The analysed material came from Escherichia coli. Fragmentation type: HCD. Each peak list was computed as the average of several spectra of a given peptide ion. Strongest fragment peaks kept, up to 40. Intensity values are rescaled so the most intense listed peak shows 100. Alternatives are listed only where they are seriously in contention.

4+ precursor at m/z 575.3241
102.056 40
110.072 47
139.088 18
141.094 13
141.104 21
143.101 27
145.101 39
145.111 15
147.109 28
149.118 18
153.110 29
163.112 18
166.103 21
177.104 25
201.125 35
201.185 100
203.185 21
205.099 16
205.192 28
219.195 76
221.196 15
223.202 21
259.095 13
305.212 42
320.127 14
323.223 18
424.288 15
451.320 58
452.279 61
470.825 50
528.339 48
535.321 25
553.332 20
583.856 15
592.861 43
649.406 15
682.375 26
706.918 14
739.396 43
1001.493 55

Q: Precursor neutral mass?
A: 2297.267 Da, found by subtracting 1.00728 from the m/z and multiplying the difference by 4.

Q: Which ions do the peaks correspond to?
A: 451.320 y1; 470.825 y3++; 528.339 y4++; 592.861 y5++; 649.406 y6++; 706.918 y7++; 452.279 b1; 553.332 b2; 682.375 b3; 739.396 b4; 1001.493 b6; 583.856 y5-H2O++; 535.321 b2-H2O; 424.288 a1; 320.127 internal GFD; 102.056 immonium E; 305.212 intact tag

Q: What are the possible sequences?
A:
* [+304.2054]-FTEGFDIEN[+0.9840]GK[+304.2054]K[+304.2054] (prob. 99%)

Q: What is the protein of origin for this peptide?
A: Glycerophosphodiester phosphodiesterase, periplasmic (glpQ, P09394), residues 117 to 128.

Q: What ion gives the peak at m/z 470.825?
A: The ion at m/z 470.825 is y3++, corresponding to the last 3 residues (GKK), charge 2+.